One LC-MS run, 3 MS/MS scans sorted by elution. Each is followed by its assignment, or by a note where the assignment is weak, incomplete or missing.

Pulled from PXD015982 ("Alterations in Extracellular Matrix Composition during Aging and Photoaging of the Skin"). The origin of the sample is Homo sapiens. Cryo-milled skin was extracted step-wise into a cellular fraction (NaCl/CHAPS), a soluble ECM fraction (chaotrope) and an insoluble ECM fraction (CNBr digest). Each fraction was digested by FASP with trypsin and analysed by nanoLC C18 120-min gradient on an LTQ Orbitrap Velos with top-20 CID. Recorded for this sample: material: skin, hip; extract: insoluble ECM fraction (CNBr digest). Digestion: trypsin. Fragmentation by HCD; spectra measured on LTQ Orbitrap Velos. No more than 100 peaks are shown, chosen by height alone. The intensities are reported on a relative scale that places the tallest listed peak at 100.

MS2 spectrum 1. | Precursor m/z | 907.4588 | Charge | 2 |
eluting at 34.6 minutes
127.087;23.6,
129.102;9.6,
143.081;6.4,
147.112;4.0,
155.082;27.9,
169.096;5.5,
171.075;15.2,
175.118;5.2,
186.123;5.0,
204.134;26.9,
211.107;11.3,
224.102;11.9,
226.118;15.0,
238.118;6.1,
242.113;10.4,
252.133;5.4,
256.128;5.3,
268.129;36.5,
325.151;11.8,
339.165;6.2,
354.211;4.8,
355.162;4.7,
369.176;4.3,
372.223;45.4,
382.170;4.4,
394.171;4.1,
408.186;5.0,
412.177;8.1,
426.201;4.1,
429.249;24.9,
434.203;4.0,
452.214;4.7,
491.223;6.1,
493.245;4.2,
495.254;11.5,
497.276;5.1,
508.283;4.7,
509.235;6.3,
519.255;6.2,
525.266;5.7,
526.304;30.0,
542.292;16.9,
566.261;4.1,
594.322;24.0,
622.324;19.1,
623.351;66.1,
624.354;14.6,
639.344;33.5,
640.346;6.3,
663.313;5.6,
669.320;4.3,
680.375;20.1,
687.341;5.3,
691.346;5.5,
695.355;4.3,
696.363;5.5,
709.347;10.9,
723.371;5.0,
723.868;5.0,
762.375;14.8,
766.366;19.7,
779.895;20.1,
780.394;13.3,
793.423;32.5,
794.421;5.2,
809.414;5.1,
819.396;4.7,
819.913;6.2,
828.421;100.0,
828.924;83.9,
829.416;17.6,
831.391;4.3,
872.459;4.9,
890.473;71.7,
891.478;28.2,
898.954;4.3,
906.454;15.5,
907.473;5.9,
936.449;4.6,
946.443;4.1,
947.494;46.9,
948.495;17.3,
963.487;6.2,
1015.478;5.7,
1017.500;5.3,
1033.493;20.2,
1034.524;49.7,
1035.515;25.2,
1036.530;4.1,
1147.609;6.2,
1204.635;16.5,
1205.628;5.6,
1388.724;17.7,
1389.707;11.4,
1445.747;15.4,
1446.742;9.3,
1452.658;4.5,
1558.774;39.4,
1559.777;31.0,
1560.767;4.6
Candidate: TGPP(ox)GPSGISGPP(ox)GPPGPAGK (speculative, 35%); or TGPP(ox)GPSGISGPPGPP(ox)GPAGK (speculative, 35%); or none of these (speculative, 30%)
The doubt is over which residue is modified.
Matched peaks (best match): 147.11 is y1 | 204.13 is y2 | 372.22 is y4 | 429.25 is y5 | 526.30 is y6 | 623.35 is y7 | 680.38 is y8 | 793.42 is y9 | 890.47 is y10 | 947.49 is y11 | 1034.52 is y12 | 1147.61 is y13 | 1204.64 is y14 | 1388.72 is y16 | 1445.75 is y17 | 723.37 is y17++ | 1558.77 is y18 | 779.90 is y18++ | 828.42 is y19++ | 256.13 is b3 | 369.18 is b4 | 426.20 is b5 | 129.10 is y1-H2O | 186.12 is y2-H2O | 354.21 is y4-H2O | 1017.50 is y12-NH3 | 819.91 is y19-NH3++ | 238.12 is b3-H2O | 408.19 is b5-H2O | 762.38 is b9-H2O | 898.95 is precursor-NH3++ | 127.09 is int(GP-CO) | 143.08 is int(P(ox)G-CO) | 155.08 is int(GP) | 169.10 is int(PA) | 171.08 is int(P(ox)G) | 211.11 is int(PP(ox)) | 224.10 is int(GPS-H2O) | 226.12 is int(GPA) | 242.11 is int(GPS) | 252.13 is int(GPP) | 268.13 is int(GPP(ox)) | 325.15 is int(GPP(ox)G) | 355.16 is int(P(ox)GPS) | 452.21 is int(PP(ox)GPS) | 509.24 is int(PP(ox)GPSG) | 519.26 is int(PP(ox)GPPG) | 525.27 is int(P(ox)GPSGI) | 624.35 is y7 isotope | 723.87 is y17++ isotope | 780.39 is y18++ isotope | 794.42 is y9 isotope | 828.92 is y19++ isotope | 891.48 is y10 isotope | 948.50 is y11 isotope | 1205.63 is y14 isotope | 1446.74 is y17 isotope | 1559.78 is y18 isotope

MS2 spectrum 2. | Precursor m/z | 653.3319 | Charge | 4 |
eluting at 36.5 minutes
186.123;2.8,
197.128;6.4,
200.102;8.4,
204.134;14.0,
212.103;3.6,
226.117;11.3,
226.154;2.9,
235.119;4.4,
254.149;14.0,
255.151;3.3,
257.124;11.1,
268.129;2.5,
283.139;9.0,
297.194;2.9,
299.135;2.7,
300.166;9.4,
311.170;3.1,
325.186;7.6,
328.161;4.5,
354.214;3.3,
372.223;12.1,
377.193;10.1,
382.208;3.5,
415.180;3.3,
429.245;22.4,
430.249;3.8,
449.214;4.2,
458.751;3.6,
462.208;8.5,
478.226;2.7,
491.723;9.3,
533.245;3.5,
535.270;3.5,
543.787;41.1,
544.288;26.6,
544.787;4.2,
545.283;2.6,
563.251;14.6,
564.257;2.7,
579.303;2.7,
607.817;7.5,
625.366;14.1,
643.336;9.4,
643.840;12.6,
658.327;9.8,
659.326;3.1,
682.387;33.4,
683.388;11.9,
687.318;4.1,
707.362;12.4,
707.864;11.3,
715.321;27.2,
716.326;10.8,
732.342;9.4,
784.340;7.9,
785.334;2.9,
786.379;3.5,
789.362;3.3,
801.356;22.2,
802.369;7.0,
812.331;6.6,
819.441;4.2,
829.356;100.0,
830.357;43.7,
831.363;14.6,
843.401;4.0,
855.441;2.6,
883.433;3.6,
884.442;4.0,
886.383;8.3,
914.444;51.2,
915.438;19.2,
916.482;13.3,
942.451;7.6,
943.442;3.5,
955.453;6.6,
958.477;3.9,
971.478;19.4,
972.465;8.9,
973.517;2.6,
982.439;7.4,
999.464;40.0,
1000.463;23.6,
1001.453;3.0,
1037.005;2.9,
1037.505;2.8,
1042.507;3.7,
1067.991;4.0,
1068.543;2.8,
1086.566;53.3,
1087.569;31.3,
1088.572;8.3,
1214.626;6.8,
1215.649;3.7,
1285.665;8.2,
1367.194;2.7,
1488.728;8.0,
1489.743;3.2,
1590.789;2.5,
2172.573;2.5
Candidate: GERGYPGNIGPVGAAGAP(ox)GPHGPVGPAGK (good, 90%)
Explained intensity: 44%
Bonds covered: 14 of 28
Source protein: Collagen alpha-2(I) chain (COL1A2, P08123)
Position in protein: 946-974
Stretches of unproven order: G1-Y5, P6-V12, G13-A14, P23-V24, P26-A27, G28-K29
Matched peaks: 204.13 is y2 | 372.22 is y4 | 429.25 is y5 | 625.37 is y7 | 682.39 is y8 | 819.44 is y9 | 458.75 is y10++ | 973.52 is y11 | 1086.57 is y12 | 543.79 is y12++ | 579.30 is y13++ | 1214.63 is y14 | 607.82 is y14++ | 1285.67 is y15 | 643.34 is y15++ | 707.36 is y17++ | 563.25 is b5 | 186.12 is y2-H2O | 354.21 is y4-H2O | 535.27 is y12-NH3++ | 200.10 is int(GAA) | 226.12 is int(GPA) | 254.15 is int(GPV) | 257.12 is int(GAAG) | 268.13 is int(P(ox)GP) | 283.14 is int(GPAG) | 299.14 is int(GAP(ox)G) | 311.17 is int(GPVG) | 325.19 is int(PVGA) | 377.19 is int(RGY) | 382.21 is int(PGNI) | 462.21 is int(P(ox)GPHG) | 545.28 is int(PHGPVG) | 255.15 is int(GPV) isotope | 430.25 is y5 isotope | 544.29 is y12++ isotope | 544.79 is y12++ 2nd isotope | 564.26 is b5 isotope | 643.84 is y15++ isotope | 683.39 is y8 isotope | 707.86 is y17++ isotope | 1087.57 is y12 isotope | 1088.57 is y12 2nd isotope

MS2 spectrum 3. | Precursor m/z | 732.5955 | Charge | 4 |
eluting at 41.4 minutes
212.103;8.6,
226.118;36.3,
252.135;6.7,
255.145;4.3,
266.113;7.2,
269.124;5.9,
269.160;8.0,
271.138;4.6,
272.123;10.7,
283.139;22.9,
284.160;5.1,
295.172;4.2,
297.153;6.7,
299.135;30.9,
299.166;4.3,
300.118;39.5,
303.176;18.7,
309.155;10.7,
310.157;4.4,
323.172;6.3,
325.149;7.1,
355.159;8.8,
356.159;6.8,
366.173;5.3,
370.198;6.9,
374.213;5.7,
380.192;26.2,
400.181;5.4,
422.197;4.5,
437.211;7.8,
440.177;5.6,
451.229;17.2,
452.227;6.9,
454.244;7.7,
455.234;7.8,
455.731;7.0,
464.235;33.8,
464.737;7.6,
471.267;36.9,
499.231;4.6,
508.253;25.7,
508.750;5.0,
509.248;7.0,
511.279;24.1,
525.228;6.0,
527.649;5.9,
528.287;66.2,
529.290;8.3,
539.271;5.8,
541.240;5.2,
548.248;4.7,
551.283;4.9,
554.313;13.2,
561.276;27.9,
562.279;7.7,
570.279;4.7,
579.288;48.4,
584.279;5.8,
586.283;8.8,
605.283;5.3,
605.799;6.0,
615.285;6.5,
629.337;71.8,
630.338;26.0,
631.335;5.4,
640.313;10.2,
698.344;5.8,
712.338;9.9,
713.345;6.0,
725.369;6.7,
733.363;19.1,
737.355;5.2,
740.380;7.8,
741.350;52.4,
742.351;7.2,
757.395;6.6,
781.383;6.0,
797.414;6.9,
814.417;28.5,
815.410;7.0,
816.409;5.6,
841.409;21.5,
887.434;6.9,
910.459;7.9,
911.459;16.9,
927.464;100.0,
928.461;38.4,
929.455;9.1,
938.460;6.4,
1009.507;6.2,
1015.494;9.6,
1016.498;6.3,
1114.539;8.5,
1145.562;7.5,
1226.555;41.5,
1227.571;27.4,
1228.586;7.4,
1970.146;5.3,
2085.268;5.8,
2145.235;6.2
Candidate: GPPGAAGAPGPQGFQGPAGEP(ox)GEP(ox)GQTGPAGAR (tentative, 60%); or none of these (tentative, 40%)
Matched peaks: 303.18 is y3 | 374.21 is y4 | 471.27 is y5 | 528.29 is y6 | 629.34 is y7 | 757.40 is y8 | 814.42 is y9 | 927.46 is y10 | 464.24 is y10++ | 252.14 is b3 | 309.16 is b4 | 380.19 is b5 | 451.23 is b6 | 508.25 is b7 | 579.29 is b8 | 1015.49 is b13 | 454.24 is y5-NH3 | 370.20 is y8-H2O++ | 455.23 is y10-H2O++ | 605.28 is y13-NH3++ | 561.28 is b8-H2O | 226.12 is int(PQ) | 271.14 is int(AAGA) | 283.14 is int(GPQ) | 297.15 is int(PGAA) | 299.14 is int(P(ox)GQ) | 300.12 is int(GEP(ox)) | 323.17 is int(PPGA) | 355.16 is int(PAGE) | 400.18 is int(P(ox)GQT) | 437.21 is int(PGPQG) | 525.23 is int(PAGEP(ox)G) | 584.28 is int(PGPQGF) | 615.29 is int(PQGFQG) | 310.16 is b4 isotope | 455.73 is y10-H2O++ isotope | 464.74 is y10++ isotope | 529.29 is y6 isotope | 562.28 is b8-H2O isotope | 630.34 is y7 isotope | 928.46 is y10 isotope | 1016.50 is b13 isotope